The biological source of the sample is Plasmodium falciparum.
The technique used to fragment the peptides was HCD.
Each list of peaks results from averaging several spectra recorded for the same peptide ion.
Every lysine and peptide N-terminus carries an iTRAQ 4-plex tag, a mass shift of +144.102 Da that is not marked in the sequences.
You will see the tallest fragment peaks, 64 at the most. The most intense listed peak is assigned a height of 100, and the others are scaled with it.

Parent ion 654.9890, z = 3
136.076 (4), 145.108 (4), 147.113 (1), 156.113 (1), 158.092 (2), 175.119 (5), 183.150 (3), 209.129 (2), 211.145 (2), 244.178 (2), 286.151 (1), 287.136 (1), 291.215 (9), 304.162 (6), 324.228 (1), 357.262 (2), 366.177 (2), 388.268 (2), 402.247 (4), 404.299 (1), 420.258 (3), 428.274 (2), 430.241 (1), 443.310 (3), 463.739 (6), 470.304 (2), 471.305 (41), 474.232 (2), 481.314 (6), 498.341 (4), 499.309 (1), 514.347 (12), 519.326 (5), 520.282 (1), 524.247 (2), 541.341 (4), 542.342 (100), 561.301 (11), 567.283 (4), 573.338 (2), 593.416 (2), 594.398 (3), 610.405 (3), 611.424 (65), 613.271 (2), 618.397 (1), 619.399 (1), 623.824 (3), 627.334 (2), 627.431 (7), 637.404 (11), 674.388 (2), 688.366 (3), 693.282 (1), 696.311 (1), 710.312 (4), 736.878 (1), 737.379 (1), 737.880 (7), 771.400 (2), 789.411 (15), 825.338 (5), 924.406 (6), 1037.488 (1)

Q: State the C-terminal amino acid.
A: R, that is, arginine.

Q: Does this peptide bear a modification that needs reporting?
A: No, there is none to report.

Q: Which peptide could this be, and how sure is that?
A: LSTDIDHLVDQYDER
Confidence in the match: very strong

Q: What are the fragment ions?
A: {"175.12": "y1", "304.16": "y2", "710.31": "y5", "825.34": "y6", "924.41": "y7", "1037.49": "y8", "561.30": "b4", "674.39": "b5", "789.41": "b6", "463.74": "b7++", "520.28": "b8++", "627.33": "b10++", "158.09": "y1-NH3", "286.15": "y2-H2O", "287.14": "y2-NH3", "693.28": "y5-NH3", "771.40": "b6-H2O", "136.08": "imm(Y)", "145.11": "cleaved tag"}

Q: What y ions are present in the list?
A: y1, y2, y5, y6, y7 and y8.

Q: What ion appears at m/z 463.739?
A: That's b7++ at m/z 463.739, in other words the first 7 residues (LSTDIDH), charge 2+.